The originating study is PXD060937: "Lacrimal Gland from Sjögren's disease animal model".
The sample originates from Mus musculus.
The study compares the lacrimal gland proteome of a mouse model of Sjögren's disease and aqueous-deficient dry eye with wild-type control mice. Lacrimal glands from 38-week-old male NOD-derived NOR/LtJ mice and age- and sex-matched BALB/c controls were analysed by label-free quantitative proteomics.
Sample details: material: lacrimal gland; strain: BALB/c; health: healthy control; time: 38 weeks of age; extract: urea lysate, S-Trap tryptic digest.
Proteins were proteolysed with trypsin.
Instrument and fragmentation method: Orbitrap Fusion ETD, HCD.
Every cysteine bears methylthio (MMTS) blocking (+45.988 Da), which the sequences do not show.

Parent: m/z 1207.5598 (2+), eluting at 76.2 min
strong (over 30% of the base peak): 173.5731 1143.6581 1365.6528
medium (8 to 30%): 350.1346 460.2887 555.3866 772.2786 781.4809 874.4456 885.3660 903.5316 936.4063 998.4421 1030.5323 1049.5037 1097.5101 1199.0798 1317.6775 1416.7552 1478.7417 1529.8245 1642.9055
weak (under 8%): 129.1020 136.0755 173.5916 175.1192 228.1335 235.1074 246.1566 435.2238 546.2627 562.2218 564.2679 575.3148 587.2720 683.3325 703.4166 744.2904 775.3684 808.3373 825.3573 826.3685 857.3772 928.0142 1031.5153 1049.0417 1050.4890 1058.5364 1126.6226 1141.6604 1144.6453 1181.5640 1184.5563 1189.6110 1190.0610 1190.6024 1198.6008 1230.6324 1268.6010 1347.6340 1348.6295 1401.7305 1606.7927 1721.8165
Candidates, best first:
1. YADLTEDQLPSCESLKDTIAR (confidence 99%)
PTMs: only the fixed ones
Molecular formula: C101H164N26O38S2
Theoretical neutral mass: 2413.1141 Da
Precursor error: -3.8 ppm
Explained intensity: 41%
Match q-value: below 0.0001
Taxon: Mus musculus
Peak annotations:
175.1192: y1
246.1566: y2
460.2887: y4
575.3148: y5
703.4166: y6
903.5316: y8
1181.5640: y10
1268.6010: y11
1365.6528: y12
683.3325: y12++
1478.7417: y13
1606.7927: y14
1721.8165: y15
235.1074: b2
350.1346: b3
564.2679: b5
808.3373: b7
936.4063: b8
1347.6340: y12-H2O
1348.6295: y12-NH3
546.2627: b5-H2O
136.0755: imm. Y
Looks chimeric with: STEPCAHLLVSSIGVVGTAEQNR [z=2] - b7 772.2786, y7 775.3684, y8 874.4456, b8 885.3660, b9 998.4421, y10 1030.5323, b10 1097.5101, y13 1317.6775, y14 1416.7552, y15 1529.8245, y16 1642.9055